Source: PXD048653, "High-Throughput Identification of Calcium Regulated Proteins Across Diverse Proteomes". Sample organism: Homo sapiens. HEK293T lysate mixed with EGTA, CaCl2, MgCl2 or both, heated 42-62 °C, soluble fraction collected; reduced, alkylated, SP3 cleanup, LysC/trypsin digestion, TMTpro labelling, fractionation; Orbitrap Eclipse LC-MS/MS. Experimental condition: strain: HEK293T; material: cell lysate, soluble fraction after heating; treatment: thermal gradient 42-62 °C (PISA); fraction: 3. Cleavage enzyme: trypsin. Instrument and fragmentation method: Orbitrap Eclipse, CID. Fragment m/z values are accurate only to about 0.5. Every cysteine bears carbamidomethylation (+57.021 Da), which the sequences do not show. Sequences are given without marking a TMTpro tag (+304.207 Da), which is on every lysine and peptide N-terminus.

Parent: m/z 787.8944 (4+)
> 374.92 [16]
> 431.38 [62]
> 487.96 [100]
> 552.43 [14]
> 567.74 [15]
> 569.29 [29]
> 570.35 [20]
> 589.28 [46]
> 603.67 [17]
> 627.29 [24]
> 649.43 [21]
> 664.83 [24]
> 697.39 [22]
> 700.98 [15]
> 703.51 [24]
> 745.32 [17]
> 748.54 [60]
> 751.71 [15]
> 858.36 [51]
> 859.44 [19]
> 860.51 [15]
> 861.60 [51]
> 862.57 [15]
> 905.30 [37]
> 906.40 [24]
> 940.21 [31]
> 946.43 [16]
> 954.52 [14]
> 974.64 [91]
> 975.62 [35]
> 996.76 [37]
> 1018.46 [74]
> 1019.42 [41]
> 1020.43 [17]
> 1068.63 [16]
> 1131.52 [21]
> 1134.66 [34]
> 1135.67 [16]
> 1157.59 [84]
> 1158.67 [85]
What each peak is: 589.28 y5, 946.43 y8 +PFI, 1157.59 y10 +PN, 649.43 b4, 748.54 b5 +V, 374.92 b5++, 861.60 b6 +L, 974.64 b7 +I, 1134.66 b8 +C, 940.21 b15++, 996.76 b16++ +I, 862.57 b6 M+1, 975.62 b7 M+1, 1135.67 b8 M+1
Ranked matches:
* GTSVVLICPQDGM(ox)EAIPNPFIQQQDA - 0.90
Molecular formula: C130[13C]7H219N33[15N]2O45S2 | Calculated monoisotopic mass: 3147.5541 Da | Neutral mass: 3147.548 Da | Order not fixed by the main ion series: G1-V4, P9-A15, P17-N18, P19-I21, Q22-A26